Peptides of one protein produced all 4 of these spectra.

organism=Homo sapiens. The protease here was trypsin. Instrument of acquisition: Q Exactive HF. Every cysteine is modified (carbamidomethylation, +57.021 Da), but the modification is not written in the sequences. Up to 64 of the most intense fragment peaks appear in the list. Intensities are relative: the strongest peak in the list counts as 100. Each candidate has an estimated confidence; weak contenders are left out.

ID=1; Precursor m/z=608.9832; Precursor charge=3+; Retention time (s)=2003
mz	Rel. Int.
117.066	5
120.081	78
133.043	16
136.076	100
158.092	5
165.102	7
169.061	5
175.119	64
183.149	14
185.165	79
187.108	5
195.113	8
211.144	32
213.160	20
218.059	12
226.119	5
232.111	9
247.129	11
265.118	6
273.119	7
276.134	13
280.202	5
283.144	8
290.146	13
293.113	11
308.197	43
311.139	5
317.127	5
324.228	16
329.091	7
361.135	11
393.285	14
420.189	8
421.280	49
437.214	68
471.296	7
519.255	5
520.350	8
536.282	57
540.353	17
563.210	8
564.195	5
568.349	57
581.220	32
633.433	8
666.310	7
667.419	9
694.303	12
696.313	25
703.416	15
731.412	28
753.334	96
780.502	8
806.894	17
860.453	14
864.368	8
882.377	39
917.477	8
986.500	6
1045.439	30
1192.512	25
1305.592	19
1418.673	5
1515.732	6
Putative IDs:
#1 VIPPLLFYEGCVFDR [almost certain, 99%]
Ion assignments:
- imm(F), 120.08
- imm(C(cam)), 133.04
- imm(Y), 136.08
- y1-NH3, 158.09
- y1, 175.12
- internal IP-CO, 183.15
- a2, 185.17
- internal PP, 195.11
- internal IP, 211.14
- b2, 213.16
- internal GC, 218.06
- internal YE-CO, 265.12
- y2-NH3, 273.12
- internal FY-CO, 283.14
- y2, 290.15
- internal YE, 293.11
- internal IPP, 308.20
- internal FY, 311.14
- internal GCV, 317.13
- internal PLL, 324.23
- y3-NH3, 420.19
- internal IPPL, 421.28
- y3, 437.21
- internal PLLF, 471.30
- y4-NH3, 519.26
- b5, 520.35
- y4, 536.28
- internal PPLLF, 568.35
- b6, 633.43
- y5, 696.31
- internal PPLLFY, 731.41
- y6, 753.33
- b7, 780.50
- y13++, 806.89
- y7-H2O, 864.37
- y7, 882.38
- y8, 1045.44
- y9, 1192.51
- y10, 1305.59
- y11, 1418.67
- y12, 1515.73

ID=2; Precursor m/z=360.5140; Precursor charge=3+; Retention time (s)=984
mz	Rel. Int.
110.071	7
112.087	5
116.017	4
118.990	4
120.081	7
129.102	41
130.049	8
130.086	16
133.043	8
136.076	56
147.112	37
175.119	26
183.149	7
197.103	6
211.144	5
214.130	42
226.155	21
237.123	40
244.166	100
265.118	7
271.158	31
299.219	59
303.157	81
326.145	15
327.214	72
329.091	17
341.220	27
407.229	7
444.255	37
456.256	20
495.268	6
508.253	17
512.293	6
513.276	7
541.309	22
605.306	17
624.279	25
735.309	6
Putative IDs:
#1 RGLEGCYPK [almost certain, 99%]
Ion assignments:
- imm(R-NH3), 112.09
- y1-H2O, 129.10
- y1-NH3, 130.09
- imm(C(cam)), 133.04
- imm(Y), 136.08
- y1, 147.11
- b2-NH3, 197.10
- b2, 214.13
- y2-H2O, 226.16
- y2, 244.17
- a3, 299.22
- b3, 327.21
- y3, 407.23
- b4, 456.26
- b5-H2O, 495.27
- b5, 513.28
- y5, 624.28
- y6-H2O, 735.31

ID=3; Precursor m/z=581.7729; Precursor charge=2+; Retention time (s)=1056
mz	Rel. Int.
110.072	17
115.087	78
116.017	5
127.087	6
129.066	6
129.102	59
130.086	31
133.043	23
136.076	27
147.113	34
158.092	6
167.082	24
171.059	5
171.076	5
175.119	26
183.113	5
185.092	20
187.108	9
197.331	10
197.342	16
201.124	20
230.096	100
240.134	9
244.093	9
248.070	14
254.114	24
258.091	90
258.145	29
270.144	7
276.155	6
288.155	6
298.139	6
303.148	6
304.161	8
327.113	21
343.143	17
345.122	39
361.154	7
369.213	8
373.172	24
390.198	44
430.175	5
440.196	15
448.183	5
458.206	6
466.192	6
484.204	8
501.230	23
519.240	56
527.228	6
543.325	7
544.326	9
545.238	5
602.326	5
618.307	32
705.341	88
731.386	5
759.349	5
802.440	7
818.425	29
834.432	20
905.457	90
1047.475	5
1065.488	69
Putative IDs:
#1 PCSLSVENEK [almost certain, 99%]
Ion assignments:
- y1-H2O, 129.10
- y1-NH3, 130.09
- imm(C(cam)), 133.04
- y1, 147.11
- internal SL-H2O, 183.11
- internal SV, 187.11
- internal SL, 201.12
- a2, 230.10
- internal EN, 244.09
- internal CS, 248.07
- b2, 258.09
- y2-H2O, 258.15
- internal SLS-H2O, 270.14
- y2, 276.16
- internal SLS, 288.16
- b3-H2O, 327.11
- internal CSL-H2O, 343.14
- b3, 345.12
- internal CSL, 361.15
- y3-NH3, 373.17
- y3, 390.20
- b4-H2O, 440.20
- internal CSLS, 448.18
- b4, 458.21
- y4-H2O, 501.23
- y4, 519.24
- b5-H2O, 527.23
- b5, 545.24
- y5, 618.31
- y6, 705.34
- y7, 818.43
- y8, 905.46
- y9-H2O, 1047.48
- y9, 1065.49

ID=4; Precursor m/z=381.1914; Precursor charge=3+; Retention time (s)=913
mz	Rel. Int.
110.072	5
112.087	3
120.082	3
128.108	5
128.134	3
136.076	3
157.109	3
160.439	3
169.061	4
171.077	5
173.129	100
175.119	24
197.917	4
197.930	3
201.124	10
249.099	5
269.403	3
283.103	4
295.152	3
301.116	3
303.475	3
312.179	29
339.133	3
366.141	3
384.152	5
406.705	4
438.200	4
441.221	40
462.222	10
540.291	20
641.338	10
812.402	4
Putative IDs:
#1 SLEGNTVEHR [almost certain, 99%]
Ion assignments:
- imm(H), 110.07
- imm(R-NH3), 112.09
- y1-H2O, 157.11
- a2, 173.13
- y1, 175.12
- b2, 201.12
- internal EGN-H2O, 283.10
- y2-NH3, 295.15
- internal EGN, 301.12
- y2, 312.18
- y7++, 406.71
- y3, 441.22
- y8-H2O++, 462.22
- y4, 540.29
- y5, 641.34
- y7, 812.40

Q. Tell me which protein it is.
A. Mucin-5AC (MUC5AC, P98088).